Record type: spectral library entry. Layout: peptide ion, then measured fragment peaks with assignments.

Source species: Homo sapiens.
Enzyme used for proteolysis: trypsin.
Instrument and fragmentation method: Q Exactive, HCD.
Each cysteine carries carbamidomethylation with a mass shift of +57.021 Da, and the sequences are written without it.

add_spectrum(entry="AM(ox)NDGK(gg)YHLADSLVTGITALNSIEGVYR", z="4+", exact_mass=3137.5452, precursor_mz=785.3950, mass_to_charge=[101.072,102.056,110.072,120.081,136.076,138.055,143.118,155.082,157.134,159.077,169.134,173.092,173.129,175.119,183.113,185.165,187.145,197.129,199.181,201.124,202.054,202.083,215.139,219.080,228.135,254.150,263.140,268.166,272.161,321.156,338.183,355.198,448.151,494.273,513.317,576.941,577.275,595.947,623.317,667.326,673.660,712.390,717.310,736.401,759.855,760.359,764.847,765.346,769.434,773.853,823.386,823.434,823.890,873.914,893.415,893.920,902.424,919.470,920.450,937.477,1033.536,1050.561,1121.602,1222.650], intensity=[0.118,0.116,0.237,0.289,0.688,0.678,0.293,0.189,0.118,0.141,0.142,0.244,0.190,0.428,0.136,0.121,0.501,0.323,0.125,0.202,0.279,0.128,0.294,0.405,0.176,0.389,0.380,0.145,0.132,0.132,0.485,0.380,0.163,0.805,0.466,0.114,0.139,0.164,0.820,0.142,0.151,0.142,0.117,0.432,0.126,0.132,0.162,0.177,0.132,0.415,0.183,0.398,0.361,0.174,0.144,0.209,0.472,0.114,0.245,1.000,0.161,0.387,0.174,0.156], ion=["","Imm-E","Imm-H","","Imm-Y","","","b2-CH4SO","","int(TG)","","int(TA)","int(SL-CO)","y1","int(SL-H2O)","","int(IT-CO)","int(IT-H2O)","","int(SL)","","int(NS)","int(IT)","b2","int(LN)","int(TGI-H2O)","int(VY)","","int(TGI)","y2-NH3","y2","","b4","y4","","","","","y5","","","","b12^2","y6","","","b13-H2O^2","b13-NH3^2","","b13^2","b14^2","y7","b14^2 M+1","b15^2","b16-H2O^2","b16-H2O^2 M+1","b16^2","y8-H2O","y8-NH3","y8","y9-NH3","y9","y10","y11"])
Match confidence: confident, 99%

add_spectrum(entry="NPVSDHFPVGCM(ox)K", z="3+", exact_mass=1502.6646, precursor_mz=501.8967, mass_to_charge=[101.071,102.056,110.072,115.051,115.087,120.081,129.103,130.087,136.076,141.102,143.118,147.113,157.134,169.134,173.093,173.129,175.119,183.113,184.108,185.092,185.165,189.160,195.077,197.129,199.181,201.123,212.103,215.140,218.870,227.176,232.141,251.151,252.110,253.085,258.145,260.197,268.628,271.141,272.173,277.119,285.136,294.147,300.192,308.622,316.188,322.116,322.167,340.125,342.162,354.164,447.203,487.195,511.202,536.249,546.273,574.227,589.295,610.272,643.325,647.378,652.323,707.323,721.299,751.391], intensity=[0.082,0.078,0.613,0.059,0.049,1.000,0.424,0.217,0.208,0.093,0.055,0.355,0.065,0.249,0.050,0.077,0.147,0.059,0.086,0.068,0.077,0.178,0.069,0.130,0.236,0.096,0.049,0.092,0.149,0.065,0.127,0.077,0.104,0.059,0.053,0.103,0.060,0.057,0.067,0.063,0.091,0.122,0.054,0.086,0.081,0.049,0.148,0.107,0.053,0.218,0.238,0.056,0.396,0.105,0.099,0.061,0.056,0.115,0.336,0.054,0.064,0.344,0.097,0.070], ion=["","","Imm-H","","","Imm-F","y1-H2O","y1-NH3","","","","y1","","int(PV-CO)","","","","","a2","","","","b2-NH3","int(PV)","","","b2","","","","","","","","","","","","","y2-NH3","int(HF)","y2","","","","int(SDH-H2O)","y6-CH4SO^2","int(SDH)","","y6^2","y4-CH4SO","int(SDHF)","y4","int(PVSDH)","y5-CH4SO","","","y5","y6-CH4SO","","","y6","",""])
Match confidence: confident, 99%